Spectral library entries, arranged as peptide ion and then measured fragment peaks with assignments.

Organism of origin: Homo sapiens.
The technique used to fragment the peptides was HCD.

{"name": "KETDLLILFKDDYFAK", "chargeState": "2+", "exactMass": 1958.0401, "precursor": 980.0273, "data": [[136.076,208,"immonium Y"],[147.113,255,"y1"],[218.149,371,"y2"],[227.175,198,"int(LL)"],[240.135,205,"b2-H2O"],[258.144,207,"b2"],[283.142,203],[330.166,190,"int(TDL)"],[365.218,287,"y3"],[370.172,222],[451.230,194],[469.241,384],[474.216,417,"b4"],[487.256,187],[528.281,381,"y4"],[582.327,234],[587.304,334,"b5"],[600.335,183],[643.308,203,"y5"],[672.393,242,"a6"],[700.388,761,"b6"],[740.324,200,"y6-H2O"],[758.337,255,"y6"],[785.475,110,"a7"],[813.471,999,"b7"],[851.456,175,"y14²⁺"],[886.429,394,"y7"],[926.555,360,"b8"],[971.028,172,"precursor-H2O²⁺"],[971.530,230,"precursor-H2O²⁺ 13C"],[972.005,179],[1000.489,177],[1033.497,767,"y8"],[1073.622,310,"b9"],[1146.582,986,"y9"],[1259.663,796,"y10"],[1372.750,555,"y11"],[1431.779,182,"b12"],[1485.841,249,"y12"],[1703.920,186]]}
Certainty: secure